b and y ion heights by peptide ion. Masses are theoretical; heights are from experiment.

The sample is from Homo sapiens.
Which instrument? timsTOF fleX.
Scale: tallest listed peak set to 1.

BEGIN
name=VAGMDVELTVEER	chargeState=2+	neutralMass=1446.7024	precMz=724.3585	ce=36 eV
mz	I	Annotation
815.397	0.20	b8
875.447	0.92	y7
916.444	0.18	b9
974.515	1.00	y8
1089.542	0.43	y9
1277.604	0.52	y11
END

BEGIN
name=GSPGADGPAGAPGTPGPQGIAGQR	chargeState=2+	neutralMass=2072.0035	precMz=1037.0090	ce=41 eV
mz	I	Annotation
838.369	1.00	b11
980.527	0.88	y10
992.443	0.55	b13
1093.491	0.17	b14
1235.649	0.43	y13
END

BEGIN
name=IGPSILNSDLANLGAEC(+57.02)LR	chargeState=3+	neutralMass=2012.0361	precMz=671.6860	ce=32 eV
mz	I	Annotation
705.335	0.40	y6
897.468	0.18	b9
921.973	0.73	y17^2
932.462	1.00	y8
950.483	0.36	y18^2
1003.499	0.18	y9
1010.552	0.63	b10
1081.589	0.37	b11
END

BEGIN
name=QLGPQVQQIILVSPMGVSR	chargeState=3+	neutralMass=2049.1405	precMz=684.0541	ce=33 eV
mz	I	Annotation
733.366	0.22	y7
832.435	0.39	y8
879.468	0.31	b8
945.519	0.86	y9
992.552	1.00	b9
1058.603	0.29	y10
1105.636	0.07	b10
1171.687	0.12	y11
1218.720	0.24	b11
END